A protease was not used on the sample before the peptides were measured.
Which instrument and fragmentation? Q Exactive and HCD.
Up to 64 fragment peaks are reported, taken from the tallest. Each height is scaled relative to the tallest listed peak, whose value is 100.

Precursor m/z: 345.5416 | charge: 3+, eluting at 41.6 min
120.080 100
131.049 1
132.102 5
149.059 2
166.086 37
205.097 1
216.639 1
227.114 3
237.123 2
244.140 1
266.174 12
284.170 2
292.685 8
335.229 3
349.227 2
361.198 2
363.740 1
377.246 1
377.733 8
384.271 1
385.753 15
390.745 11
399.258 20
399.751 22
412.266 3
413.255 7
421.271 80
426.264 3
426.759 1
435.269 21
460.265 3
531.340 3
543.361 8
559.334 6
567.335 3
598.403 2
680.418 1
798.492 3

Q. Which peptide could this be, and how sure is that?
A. SRALRLTAF, very high, 99%

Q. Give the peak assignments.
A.
F immonium 120.080
y1 166.086
b2-NH3 227.114
y2 237.123
b2 244.140
b5-NH3²⁺ 284.170
b5²⁺ 292.685
b6²⁺ 349.227
b7-H2O²⁺ 390.745
b7²⁺ 399.751
b8-H2O²⁺ 426.264
b8-NH3²⁺ 426.759
b8²⁺ 435.269
b5-NH3 567.335
b6-NH3 680.418
b7 798.492

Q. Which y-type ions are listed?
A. y1 and y2.

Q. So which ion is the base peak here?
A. At m/z 120.080 the ion is F immonium, which denotes the immonium ion of phenylalanine.

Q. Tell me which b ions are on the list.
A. b2, b5, b6, b7 and b8.